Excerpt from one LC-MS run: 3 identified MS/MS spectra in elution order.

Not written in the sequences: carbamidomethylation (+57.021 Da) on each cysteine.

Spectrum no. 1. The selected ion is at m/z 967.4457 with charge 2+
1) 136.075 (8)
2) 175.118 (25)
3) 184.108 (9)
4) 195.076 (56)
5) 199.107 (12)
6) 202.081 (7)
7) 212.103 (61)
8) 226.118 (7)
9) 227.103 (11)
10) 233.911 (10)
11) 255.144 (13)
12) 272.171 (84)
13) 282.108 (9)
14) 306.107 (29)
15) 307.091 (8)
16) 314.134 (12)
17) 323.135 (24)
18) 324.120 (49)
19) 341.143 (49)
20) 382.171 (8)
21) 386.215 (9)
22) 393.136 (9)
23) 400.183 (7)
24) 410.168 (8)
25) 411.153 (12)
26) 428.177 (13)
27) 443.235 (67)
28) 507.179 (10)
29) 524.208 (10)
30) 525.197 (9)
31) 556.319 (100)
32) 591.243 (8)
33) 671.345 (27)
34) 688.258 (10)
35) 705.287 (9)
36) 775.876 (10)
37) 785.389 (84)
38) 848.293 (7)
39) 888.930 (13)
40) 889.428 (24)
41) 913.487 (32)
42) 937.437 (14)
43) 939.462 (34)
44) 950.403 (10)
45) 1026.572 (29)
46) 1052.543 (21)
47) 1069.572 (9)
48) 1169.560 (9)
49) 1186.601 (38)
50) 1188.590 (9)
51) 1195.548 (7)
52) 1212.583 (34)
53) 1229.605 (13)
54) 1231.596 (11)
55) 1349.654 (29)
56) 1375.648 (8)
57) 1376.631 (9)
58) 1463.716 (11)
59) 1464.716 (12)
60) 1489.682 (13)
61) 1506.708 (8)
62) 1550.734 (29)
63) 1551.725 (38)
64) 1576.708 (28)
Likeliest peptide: NPESNYCLK(+43.01)NDLGNPR
Confidence: very strong, 99%
Close rivals: n/a
Explained intensity: 70%
Annotated peaks: 136.075 is imm. Y, 175.118 is y1, 184.108 is a2, 195.076 is b2-NH3, 199.107 is internal-PE-CO, 202.081 is internal-SN, 212.103 is b2, 227.103 is internal-PE, 255.144 is y2-NH3, 272.171 is y2, 314.134 is internal-PES, 323.135 is b3-H2O, 324.120 is b3-NH3, 341.143 is b3, 386.215 is y3, 400.183 is a4, 410.168 is b4-H2O, 411.153 is b4-NH3, 428.177 is b4, 443.235 is y4, 524.208 is b5-H2O, 525.197 is b5-NH3, 556.319 is y5, 591.243 is internal-PESNY, 671.345 is y6, 688.258 is b6-NH3, 705.287 is b6, 785.389 is y7, 848.293 is b7-NH3, 939.462 is y8-NH3, 1052.543 is y9-NH3, 1069.572 is y9, 1212.583 is y10-NH3, 1229.605 is y10, 1375.648 is y11-NH3, 1489.682 is y12-NH3, 1506.708 is y12, 1576.708 is y13-NH3

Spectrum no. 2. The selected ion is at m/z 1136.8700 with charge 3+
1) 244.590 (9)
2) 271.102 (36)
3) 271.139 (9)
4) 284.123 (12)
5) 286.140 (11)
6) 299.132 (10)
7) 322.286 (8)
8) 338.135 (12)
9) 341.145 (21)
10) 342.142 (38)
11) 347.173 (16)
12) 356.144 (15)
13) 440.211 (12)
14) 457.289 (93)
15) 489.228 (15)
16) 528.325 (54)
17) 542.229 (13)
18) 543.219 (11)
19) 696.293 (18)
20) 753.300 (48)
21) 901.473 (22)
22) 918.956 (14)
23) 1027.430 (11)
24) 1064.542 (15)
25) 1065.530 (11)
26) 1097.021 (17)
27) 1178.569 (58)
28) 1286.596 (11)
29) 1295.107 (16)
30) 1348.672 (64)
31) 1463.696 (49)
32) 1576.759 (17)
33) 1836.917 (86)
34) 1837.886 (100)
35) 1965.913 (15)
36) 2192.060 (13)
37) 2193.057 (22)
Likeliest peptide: NSSAQAFLGPENPEEPYLDGINYNCVAPGKR isolated at M+1
Confidence: strong, 90%
Close rivals: n/a
Explained intensity: 73%
Protein's organism: Homo sapiens
Annotated peaks: 271.102 is b3-H2O, 271.139 is internal-AQA, 284.123 is internal-GPE, 286.140 is internal-LDG, 338.135 is internal-PEE-H2O, 341.145 is internal-PEN, 342.142 is b4-H2O, 347.173 is internal-QAF, 356.144 is internal-PEE, 457.289 is y4, 528.325 is y5, 542.229 is b6-NH3, 901.473 is y8, 918.956 is y16^2, 1064.542 is y9, 1178.569 is y10, 1286.596 is y23-NH3^2, 1295.107 is y23^2, 1348.672 is y12, 1463.696 is y13, 1576.759 is y14, 1836.917 is y16, 1965.913 is y17, 2192.060 is y19, 2193.057 is y19 M+1

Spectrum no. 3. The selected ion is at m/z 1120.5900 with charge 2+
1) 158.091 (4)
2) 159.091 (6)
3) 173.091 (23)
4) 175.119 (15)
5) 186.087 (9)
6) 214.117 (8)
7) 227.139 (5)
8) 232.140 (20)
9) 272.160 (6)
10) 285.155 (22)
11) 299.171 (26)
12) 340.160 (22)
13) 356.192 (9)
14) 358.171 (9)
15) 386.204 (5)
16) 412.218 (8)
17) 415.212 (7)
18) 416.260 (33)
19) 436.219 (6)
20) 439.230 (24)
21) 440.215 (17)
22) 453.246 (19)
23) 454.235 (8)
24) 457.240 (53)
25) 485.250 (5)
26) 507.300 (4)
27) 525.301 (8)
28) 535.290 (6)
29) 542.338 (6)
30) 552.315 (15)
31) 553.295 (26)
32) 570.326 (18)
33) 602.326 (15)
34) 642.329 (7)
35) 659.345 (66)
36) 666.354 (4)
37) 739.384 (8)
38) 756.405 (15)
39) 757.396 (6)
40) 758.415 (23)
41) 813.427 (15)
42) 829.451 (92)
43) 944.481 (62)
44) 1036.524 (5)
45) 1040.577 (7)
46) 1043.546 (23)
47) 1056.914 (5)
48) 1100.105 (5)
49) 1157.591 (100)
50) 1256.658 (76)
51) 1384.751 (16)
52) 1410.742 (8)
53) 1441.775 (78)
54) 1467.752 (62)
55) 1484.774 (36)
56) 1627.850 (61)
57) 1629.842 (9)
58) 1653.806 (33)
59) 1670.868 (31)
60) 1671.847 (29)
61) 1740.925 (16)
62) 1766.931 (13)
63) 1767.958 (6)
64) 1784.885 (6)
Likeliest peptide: TAVNALWGK(+43.01)VNVDAVGGEALGR
Confidence: very strong, 99%
Close rivals: n/a
Explained intensity: 72%
Protein's organism: Homo sapiens
Annotated peaks: 158.091 is y1-NH3, 159.091 is imm. W, 173.091 is b2, 175.119 is y1, 186.087 is internal-NA, 214.117 is internal-VN, 232.140 is y2, 272.160 is b3, 285.155 is internal-AVN, 299.171 is internal-NAL, 356.192 is internal-AVNA, 386.204 is b4, 415.212 is internal-WGK(+43.01), 416.260 is y4, 439.230 is b5-H2O, 440.215 is b5-NH3, 457.240 is b5, 485.250 is internal-NALW, 552.315 is b6-H2O, 553.295 is b6-NH3, 570.326 is b6, 602.326 is y6, 659.345 is y7, 739.384 is b7-NH3, 756.405 is b7, 758.415 is y8, 813.427 is b8, 829.451 is y9, 944.481 is y10, 1043.546 is y11, 1157.591 is y12, 1256.658 is y13, 1410.742 is y14-NH3, 1467.752 is y15-NH3, 1484.774 is y15, 1670.868 is y16, 1766.931 is y17-NH3

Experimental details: The sample derives from Homo sapiens. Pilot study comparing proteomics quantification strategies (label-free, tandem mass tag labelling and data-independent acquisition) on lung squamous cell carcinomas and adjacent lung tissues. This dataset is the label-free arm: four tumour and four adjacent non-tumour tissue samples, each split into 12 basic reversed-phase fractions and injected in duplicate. The sample: material: lung tissue; clinical group: adjacent non-tumor lung; method: label-free LC-MS/MS, Q Exactive, basic reversed-phase fractionation; fraction: bRPLC fraction 06. Protein digestion was performed with trypsin. Fragmentation by HCD.